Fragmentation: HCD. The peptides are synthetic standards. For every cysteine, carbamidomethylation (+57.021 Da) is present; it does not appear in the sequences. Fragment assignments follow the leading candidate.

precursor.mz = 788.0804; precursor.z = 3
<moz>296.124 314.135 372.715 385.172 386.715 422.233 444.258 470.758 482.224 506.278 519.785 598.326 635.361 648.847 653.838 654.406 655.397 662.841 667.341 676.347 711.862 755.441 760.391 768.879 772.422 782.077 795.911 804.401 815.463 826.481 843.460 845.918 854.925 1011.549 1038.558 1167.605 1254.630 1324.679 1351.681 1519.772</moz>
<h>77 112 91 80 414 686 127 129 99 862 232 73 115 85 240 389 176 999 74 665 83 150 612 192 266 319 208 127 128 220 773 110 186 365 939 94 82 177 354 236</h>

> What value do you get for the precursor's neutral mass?
A neutral mass of 2361.219 Da follows from (m/z − 1.00728) × 3.

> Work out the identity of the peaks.
int(PSE-H2O) (296.124) | int(PSE) (314.135) | int(APSE) (385.172) | b7^2 (386.715) | b8^2 (422.233) | y4 (444.258) | b9^2 (470.758) | int(PAPSE) (482.224) | b10^2 (506.278) | y10^2 (519.785) | b12^2 (598.326) | b6 (635.361) | b13-H2O^2 (653.838) | b13^2 (662.841) | y13-H2O^2 (667.341) | y13^2 (676.347) | y14^2 (711.862) | y7 (755.441) | y15^2 (760.391) | b15^2 (768.879) | b7 (772.422) | p-H2O^3 (782.077) | y16^2 (795.911) | b16^2 (804.401) | a8 (815.463) | y8 (826.481) | b8 (843.460) | b17-H2O^2 (845.918) | b17^2 (854.925) | b10 (1011.549) | y10 (1038.558) | y11 (1167.605) | y12 (1254.630) | b13 (1324.679) | y13 (1351.681) | y15 (1519.772)

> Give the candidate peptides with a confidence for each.
  RPVPNAHAPAPSEPDATPLPTAR	confident, 99%

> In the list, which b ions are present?
b6, b7, b8, b9, b10, b12, b13, b15, b16 and b17.